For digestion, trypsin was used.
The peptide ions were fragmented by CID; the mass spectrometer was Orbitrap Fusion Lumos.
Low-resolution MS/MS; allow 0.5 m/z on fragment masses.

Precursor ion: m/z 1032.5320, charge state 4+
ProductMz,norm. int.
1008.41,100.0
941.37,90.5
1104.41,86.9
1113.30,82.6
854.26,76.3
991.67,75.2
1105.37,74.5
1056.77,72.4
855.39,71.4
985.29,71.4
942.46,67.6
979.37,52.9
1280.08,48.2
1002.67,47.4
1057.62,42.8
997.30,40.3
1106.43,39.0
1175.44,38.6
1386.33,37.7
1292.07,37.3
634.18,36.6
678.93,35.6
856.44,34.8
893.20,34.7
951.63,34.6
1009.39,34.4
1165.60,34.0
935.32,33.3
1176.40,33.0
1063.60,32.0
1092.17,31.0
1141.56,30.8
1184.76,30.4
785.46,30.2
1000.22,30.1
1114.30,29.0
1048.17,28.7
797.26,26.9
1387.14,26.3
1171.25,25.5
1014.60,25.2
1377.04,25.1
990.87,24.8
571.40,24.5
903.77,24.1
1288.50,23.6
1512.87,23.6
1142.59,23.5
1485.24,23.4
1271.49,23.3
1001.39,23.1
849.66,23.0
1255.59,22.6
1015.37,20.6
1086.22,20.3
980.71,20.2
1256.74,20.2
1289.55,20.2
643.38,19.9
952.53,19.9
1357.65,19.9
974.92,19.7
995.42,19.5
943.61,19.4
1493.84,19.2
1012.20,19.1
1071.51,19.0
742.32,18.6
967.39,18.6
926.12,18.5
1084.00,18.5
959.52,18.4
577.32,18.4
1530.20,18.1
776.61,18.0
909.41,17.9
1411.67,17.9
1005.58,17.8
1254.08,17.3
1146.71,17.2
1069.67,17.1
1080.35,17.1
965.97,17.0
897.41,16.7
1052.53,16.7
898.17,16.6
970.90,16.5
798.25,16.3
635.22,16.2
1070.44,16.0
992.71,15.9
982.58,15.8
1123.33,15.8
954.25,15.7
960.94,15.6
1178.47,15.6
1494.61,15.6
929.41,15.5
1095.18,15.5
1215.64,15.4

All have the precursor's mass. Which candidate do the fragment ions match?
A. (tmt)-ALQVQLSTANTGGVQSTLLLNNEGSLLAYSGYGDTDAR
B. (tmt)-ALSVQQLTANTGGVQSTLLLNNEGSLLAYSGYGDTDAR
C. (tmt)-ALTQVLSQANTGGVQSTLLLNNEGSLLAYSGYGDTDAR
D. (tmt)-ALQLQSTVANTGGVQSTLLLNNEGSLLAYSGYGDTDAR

C ((tmt)-ALTQVLSQANTGGVQSTLLLNNEGSLLAYSGYGDTDAR). A count of matched b and y ions gives 18 for A, 19 for B, 21 for C and 18 for D.

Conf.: almost certain
Interpreted peaks:
mz,ion
634.18,y6
635.22,y6 M+1
643.38,b4
742.32,b5
797.26,y7
798.25,y7 M+1
854.26,y8
941.37,y9
1008.41,y19^2
1052.53,b8-H2O
1056.77,b19^2
1104.41,y10
1105.37,y10 M+1
1113.30,b20^2
1141.56,b9
1142.59,b9 M+1
1175.44,y11
1176.40,y11 M+1
1215.64,y23^2
1255.59,b10
1256.74,b10 M+1
1271.49,y12-NH3
1280.08,y24^2
1288.50,y12
1289.55,y12 M+1
1292.07,b23^2
1357.65,y26^2
1386.33,y27^2
1493.84,y29^2